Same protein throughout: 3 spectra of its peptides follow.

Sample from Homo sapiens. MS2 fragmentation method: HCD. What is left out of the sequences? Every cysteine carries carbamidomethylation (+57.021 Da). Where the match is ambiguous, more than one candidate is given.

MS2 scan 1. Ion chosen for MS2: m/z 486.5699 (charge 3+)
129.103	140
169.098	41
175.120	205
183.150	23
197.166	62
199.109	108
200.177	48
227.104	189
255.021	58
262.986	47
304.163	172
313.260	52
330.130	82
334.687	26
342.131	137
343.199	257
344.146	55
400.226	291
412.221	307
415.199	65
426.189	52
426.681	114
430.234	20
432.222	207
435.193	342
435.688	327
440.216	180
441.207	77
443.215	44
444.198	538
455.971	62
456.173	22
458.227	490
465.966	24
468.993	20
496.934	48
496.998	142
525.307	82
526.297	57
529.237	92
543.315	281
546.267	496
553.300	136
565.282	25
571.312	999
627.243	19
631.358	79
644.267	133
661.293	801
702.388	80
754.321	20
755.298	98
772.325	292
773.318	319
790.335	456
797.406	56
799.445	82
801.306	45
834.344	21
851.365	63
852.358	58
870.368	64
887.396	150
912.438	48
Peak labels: 175.120 = y1 +R, 304.163 = y2 +E, 432.222 = y3 +Q, 546.267 = y4 +N, 661.293 = y5 +D, 790.335 = y6 +E, 887.396 = y7 +P, 444.198 = y7^2+, 343.199 = b3 +KVD, 458.227 = b4 +D, 571.312 = b5 +L, 334.687 = b6^2+ +P, 797.406 = b7 +E, 912.438 = b8 +D, 415.199 = y3-NH3, 529.237 = y4-NH3, 644.267 = y5-NH3, 772.325 = y6-H2O, 870.368 = y7-NH3, 435.193 = y7-H2O^2+, 435.688 = y7-NH3^2+, 440.216 = b4-H2O, 553.300 = b5-H2O, 200.177 = a2, 430.234 = a4, 543.315 = a5, 199.109 = internal PE-CO, 227.104 = internal PE, 330.130 = internal VDD, 342.131 = internal PED, 344.146 = internal DDL, 443.215 = internal VDDL, 456.173 = internal PEDN
Top candidate: KVDDLPEDNQER
Confidence: 99%

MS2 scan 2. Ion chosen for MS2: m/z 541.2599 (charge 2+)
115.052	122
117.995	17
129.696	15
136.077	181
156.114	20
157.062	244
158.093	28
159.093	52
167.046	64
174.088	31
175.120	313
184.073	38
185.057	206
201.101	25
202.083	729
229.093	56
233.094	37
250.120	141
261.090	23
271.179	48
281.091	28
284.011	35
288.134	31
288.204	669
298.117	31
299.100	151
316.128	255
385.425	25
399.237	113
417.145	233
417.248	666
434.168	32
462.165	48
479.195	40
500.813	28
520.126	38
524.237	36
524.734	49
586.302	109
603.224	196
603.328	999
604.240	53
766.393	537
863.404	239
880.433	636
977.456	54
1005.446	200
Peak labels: 175.120 = y1 +R, 288.204 = y2 +L, 417.248 = y3 +E, 603.328 = y4 +W, 766.393 = y5 +Y, 880.433 = y6 +N, 202.083 = b2 +SN, 316.128 = b3 +N, 479.195 = b4 +Y, 158.093 = y1-NH3, 271.179 = y2-NH3, 399.237 = y3-H2O, 586.302 = y4-NH3, 863.404 = y6-NH3, 977.456 = y7-NH3, 184.073 = b2-H2O, 185.057 = b2-NH3, 298.117 = b3-H2O, 299.100 = b3-NH3, 462.165 = b4-NH3, 174.088 = a2, 288.134 = a3, 201.101 = internal NN-CO, 229.093 = internal NN, 136.077 = imm. Y, 159.093 = imm. W
Top candidate: SNNYWELR
Confidence: 99%

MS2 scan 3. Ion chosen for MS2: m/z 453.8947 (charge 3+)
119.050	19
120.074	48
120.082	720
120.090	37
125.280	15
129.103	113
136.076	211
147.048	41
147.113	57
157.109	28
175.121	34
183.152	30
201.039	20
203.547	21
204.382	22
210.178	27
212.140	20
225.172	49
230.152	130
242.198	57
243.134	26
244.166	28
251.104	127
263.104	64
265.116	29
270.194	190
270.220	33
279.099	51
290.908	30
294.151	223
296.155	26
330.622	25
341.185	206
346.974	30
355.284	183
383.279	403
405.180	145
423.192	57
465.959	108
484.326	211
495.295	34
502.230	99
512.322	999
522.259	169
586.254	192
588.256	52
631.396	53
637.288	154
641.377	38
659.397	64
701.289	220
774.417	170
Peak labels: 147.113 = y1 +K, 294.151 = y2 +M[+15.9949], 423.192 = y3 +E, 586.254 = y4 +Y, 701.289 = y5 +D, 270.194 = b2 +RI, 383.279 = b3 +L, 512.322 = b4 +E, 659.397 = b5 +F, 774.417 = b6 +D, 129.103 = y1-H2O, 230.152 = y2-CH4SO, 405.180 = y3-H2O, 522.259 = y4-CH4SO, 637.288 = y5-CH4SO, 495.295 = b4-NH3, 641.377 = b5-H2O, 242.198 = a2, 355.284 = a3, 484.326 = a4, 631.396 = a5, 243.134 = internal LE, 251.104 = internal DY-CO, 263.104 = internal FD, 279.099 = internal DY, 120.082 = imm. F, 136.076 = imm. Y
Top candidate: RILEFDYEM[+15.9949]K
Confidence: 99%

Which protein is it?
Sister chromatid cohesion protein DCC1 (DSCC1, Q9BVC3).

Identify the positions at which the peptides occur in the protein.
SNNYWELR (122-129), RILEFDYEMK (196-205), KVDDLPEDNQER (326-337).

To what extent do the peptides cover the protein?
In residues: 30 of 393, or 8%.